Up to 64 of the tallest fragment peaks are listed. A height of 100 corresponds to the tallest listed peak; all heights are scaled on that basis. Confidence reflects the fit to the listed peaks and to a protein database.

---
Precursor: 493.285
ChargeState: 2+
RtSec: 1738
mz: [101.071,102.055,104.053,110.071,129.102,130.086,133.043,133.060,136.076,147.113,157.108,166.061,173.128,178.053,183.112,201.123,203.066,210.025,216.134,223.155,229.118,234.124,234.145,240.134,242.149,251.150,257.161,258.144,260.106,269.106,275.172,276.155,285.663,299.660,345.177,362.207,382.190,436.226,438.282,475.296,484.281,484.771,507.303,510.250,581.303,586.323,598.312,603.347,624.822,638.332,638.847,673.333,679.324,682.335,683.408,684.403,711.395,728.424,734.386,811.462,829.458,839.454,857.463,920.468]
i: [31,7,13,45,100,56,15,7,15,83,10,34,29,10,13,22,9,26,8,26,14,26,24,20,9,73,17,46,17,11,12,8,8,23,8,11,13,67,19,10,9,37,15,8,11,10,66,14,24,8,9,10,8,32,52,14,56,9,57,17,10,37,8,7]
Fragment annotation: y1 = 147.113 | y2 = 275.172 | y7 = 829.458 | b4 = 438.282 | b5 = 598.312 | b5++ = 299.660 | b6 = 711.395 | b7 = 839.454 | y1-H2O = 129.102 | y1-NH3 = 130.086 | y2-H2O = 257.161 | y2-NH3 = 258.144 | a7 = 811.462 | parent-H2O++ = 484.281 | parent-NH3++ = 484.771 | immonium Q = 101.071 | immonium C(cam) = 133.043
Best match: RPALC(+57.02)IQK
ID confidence: confident, 99%
Close rivals: -
Modified residues: carbamidomethylation on C5 | Calculated monoisotopic mass: 984.5539 Da | Share of listed intensity explained: 42% | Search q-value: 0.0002 | Source protein: Small G protein signaling modulator 1 (SGSM1, Q2NKQ1) | Protein's organism: Homo sapiens | Observed mass: 984.555 Da | Order not fixed by the main ion series: P2-L4

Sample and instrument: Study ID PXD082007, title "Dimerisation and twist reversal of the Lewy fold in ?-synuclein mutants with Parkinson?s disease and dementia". Source species: Homo sapiens. Sample conditions: material: brain; extract: sarkosyl-insoluble fraction; clinical group: Parkinson's disease; method: label-free LC-MS/MS, Q Exactive Plus. Protein cleavage by trypsin. Ions fragmented via HCD.